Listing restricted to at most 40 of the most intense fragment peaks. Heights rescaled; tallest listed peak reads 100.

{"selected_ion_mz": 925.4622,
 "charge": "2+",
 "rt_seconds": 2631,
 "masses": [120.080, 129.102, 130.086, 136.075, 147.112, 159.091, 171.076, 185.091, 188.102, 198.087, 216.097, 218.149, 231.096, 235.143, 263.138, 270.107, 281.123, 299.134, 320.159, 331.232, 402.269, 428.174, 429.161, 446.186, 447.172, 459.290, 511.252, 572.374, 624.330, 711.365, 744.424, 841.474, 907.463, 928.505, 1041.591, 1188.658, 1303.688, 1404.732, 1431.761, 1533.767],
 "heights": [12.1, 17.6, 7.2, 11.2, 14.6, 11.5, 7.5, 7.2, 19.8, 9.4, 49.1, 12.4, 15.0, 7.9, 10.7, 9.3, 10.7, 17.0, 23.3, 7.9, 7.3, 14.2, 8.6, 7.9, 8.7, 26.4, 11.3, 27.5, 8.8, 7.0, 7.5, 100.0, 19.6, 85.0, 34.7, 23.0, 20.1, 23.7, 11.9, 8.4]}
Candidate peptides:
- NTTETDFLSPGDIGALAK [0.99]
Modified residues: none | Chemical formula: C80H128N20O30 | Matched intensity: 82% | Backbone bonds with an ion: 15 of 17 | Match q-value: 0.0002
Ions assigned:
* 147.112 = y1
* 218.149 = y2
* 331.232 = y3
* 402.269 = y4
* 459.290 = y5
* 572.374 = y6
* 744.424 = y8
* 841.474 = y9
* 928.505 = y10
* 1041.591 = y11
* 1188.658 = y12
* 1303.688 = y13
* 1404.732 = y14
* 1533.767 = y15
* 216.097 = b2
* 446.186 = b4
* 129.102 = y1-H2O
* 130.086 = y1-NH3
* 198.087 = b2-H2O
* 299.134 = b3-H2O
* 428.174 = b4-H2O
* 429.161 = b4-NH3
* 188.102 = a2
* 185.091 = internal SP
* 231.096 = internal TE
* 270.107 = internal PGD
* 447.172 = internal TETD
* 511.252 = internal PGDIGA
* 120.080 = imm. F

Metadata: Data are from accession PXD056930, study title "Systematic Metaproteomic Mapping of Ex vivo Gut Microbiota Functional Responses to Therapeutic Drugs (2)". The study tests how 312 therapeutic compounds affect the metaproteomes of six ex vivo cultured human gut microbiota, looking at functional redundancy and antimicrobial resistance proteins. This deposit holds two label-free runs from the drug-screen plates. Digestion enzyme: trypsin. For these measurements the instrument was Orbitrap Exploris 480 and fragmentation was done by HCD.